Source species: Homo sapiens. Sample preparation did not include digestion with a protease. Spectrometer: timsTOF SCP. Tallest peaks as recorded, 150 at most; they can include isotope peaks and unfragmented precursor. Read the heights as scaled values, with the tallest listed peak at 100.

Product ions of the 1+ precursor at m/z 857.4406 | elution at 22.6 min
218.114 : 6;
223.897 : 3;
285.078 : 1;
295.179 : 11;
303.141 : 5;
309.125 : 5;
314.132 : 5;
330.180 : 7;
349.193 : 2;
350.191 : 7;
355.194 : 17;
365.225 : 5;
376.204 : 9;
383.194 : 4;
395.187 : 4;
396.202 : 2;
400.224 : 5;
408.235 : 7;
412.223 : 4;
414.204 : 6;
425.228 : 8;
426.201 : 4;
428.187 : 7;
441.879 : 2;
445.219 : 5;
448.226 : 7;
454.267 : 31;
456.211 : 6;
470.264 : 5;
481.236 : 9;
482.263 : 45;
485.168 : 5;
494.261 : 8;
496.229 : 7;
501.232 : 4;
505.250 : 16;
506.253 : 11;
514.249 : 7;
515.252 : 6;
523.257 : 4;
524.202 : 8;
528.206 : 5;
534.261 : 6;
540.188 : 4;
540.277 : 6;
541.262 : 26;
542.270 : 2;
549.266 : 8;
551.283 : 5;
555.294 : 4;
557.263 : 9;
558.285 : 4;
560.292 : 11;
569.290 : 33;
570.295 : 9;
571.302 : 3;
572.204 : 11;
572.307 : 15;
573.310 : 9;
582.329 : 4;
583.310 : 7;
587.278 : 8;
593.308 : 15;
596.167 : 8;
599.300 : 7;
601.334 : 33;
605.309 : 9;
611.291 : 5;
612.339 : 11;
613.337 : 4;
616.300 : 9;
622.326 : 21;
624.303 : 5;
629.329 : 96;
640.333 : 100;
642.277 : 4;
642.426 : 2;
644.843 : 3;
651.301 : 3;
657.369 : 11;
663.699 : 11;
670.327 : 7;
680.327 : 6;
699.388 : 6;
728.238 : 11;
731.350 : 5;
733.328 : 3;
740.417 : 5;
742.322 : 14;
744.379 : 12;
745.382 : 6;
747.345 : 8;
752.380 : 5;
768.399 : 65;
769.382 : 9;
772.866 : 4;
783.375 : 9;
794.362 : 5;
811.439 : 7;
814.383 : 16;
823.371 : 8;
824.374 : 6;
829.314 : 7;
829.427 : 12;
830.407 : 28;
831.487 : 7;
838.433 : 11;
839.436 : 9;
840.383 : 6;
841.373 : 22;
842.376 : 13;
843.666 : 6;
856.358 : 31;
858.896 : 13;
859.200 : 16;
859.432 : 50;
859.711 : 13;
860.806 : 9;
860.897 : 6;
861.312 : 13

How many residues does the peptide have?
9 amino acid residues.

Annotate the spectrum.
218.114 is y2+, 572.307 is y6+, 629.329 is y7+, 383.194 is b4+, 482.263 is b5+, 569.290 is b6+, 640.333 is b7+, 768.399 is b8+, 551.283 is b6-H2O+, 622.326 is b7-H2O+, 355.194 is a4+, 454.267 is a5+, 612.339 is a7+, 570.295 is b6+ M+1, 571.302 is b6+ M+2, 573.310 is y6+ M+1, 613.337 is a7+ M+1

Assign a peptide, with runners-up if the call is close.
VEGPVSAQA - 99%

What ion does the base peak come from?
m/z 640.333: b7+, the first 7 residues (VEGPVSA), charge 1+.

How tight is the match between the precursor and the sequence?
We calculate m/z 857.4363, so the error is +5.0 ppm.